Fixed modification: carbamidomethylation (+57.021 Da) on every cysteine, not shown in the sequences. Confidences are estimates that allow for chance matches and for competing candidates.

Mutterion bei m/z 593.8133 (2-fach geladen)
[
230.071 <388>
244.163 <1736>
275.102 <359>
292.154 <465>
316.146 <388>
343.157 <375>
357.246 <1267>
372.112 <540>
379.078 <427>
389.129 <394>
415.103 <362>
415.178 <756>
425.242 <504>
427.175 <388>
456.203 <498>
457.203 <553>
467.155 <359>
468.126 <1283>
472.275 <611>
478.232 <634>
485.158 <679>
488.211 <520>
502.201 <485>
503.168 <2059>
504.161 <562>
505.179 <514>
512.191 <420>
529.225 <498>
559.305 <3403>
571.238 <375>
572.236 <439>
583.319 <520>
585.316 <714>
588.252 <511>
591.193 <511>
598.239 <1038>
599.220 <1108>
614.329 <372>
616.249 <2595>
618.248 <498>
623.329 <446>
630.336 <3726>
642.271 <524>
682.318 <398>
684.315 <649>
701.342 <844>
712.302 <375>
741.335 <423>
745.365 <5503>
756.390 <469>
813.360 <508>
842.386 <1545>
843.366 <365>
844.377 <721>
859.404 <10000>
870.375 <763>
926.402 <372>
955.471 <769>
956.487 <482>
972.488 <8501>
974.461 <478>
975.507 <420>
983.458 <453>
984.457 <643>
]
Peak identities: {"y2": 244.16, "y3": 357.25, "y4": 472.28, "y5": 559.31, "y6": 630.34, "y7": 745.37, "y8": 859.40, "y9": 972.49, "y8-NH3": 842.39, "y9-NH3": 955.47, "y9-NH3++": 478.23, "b8-NH3": 813.36, "int SDL": 316.15, "int LND": 343.16, "int DASD": 389.13}
Proposed peptide: TLLNDASDLPK, confident
Intensity explained: 57%
Bonds covered: 8 of 10
Observed mass: 1185.612 Da
Peptide ends: one end was not made by the enzyme
Stretches of unproven order: T1-L2, P10-K11

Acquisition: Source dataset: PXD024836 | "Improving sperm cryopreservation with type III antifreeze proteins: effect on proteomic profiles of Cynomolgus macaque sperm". Experimental condition: organism: Macaca fascicularis; material: sperm. Peptides were generated by digestion with trypsin. The peptides were measured on timsTOF Pro.